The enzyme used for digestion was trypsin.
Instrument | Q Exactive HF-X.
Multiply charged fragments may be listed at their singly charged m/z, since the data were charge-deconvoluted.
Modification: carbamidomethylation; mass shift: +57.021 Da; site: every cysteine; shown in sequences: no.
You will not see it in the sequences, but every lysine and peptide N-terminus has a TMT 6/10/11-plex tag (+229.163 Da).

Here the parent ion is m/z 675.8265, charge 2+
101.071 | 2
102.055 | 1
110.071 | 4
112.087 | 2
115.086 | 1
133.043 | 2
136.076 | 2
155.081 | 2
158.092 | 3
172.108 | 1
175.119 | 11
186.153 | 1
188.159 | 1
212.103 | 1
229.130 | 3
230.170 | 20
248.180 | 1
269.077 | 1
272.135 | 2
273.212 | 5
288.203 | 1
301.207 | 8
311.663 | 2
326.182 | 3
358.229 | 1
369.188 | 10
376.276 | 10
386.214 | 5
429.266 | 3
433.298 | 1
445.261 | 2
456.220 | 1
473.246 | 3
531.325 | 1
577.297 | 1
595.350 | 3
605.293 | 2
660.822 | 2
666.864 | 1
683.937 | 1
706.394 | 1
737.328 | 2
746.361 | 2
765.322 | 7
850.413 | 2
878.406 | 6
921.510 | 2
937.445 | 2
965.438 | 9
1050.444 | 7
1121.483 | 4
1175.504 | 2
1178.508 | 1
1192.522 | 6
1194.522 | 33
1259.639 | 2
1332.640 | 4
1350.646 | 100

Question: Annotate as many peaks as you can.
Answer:
- 175.12: y1 +R
- 386.21: y4 +PGG
- 473.25: y5 +S
- 746.36: y7 +CL
- 1050.44: y10 +GSC
- 301.21: b1 +A
- 358.23: b2 +G
- 445.26: b3 +S
- 605.29: b4 +C
- 765.32: b5 +C
- 878.41: b6 +L
- 965.44: b7 +S
- 158.09: y1-NH3
- 272.14: y3-NH3
- 369.19: y4-NH3
- 456.22: y5-NH3
- 273.21: a1
- 577.30: a4
- 737.33: a5
- 850.41: a6
- 937.45: a7
- 1350.65: parent
- 212.10: internal PGG
- 112.09: immonium R-NH3
- 133.04: immonium C(cam)
- 230.17: cleaved tag

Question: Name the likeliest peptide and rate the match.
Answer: AGSCCLSPGGR
Chance of being right: 0.99

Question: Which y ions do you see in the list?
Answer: y1, y4, y5, y7 and y10.

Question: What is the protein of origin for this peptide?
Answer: Myocardin-related transcription factor A (MRTFA, Q969V6), residues 505 to 515.

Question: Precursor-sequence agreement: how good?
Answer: The error is +0.1 ppm, given a calculated m/z of 675.8264.

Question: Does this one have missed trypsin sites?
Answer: No.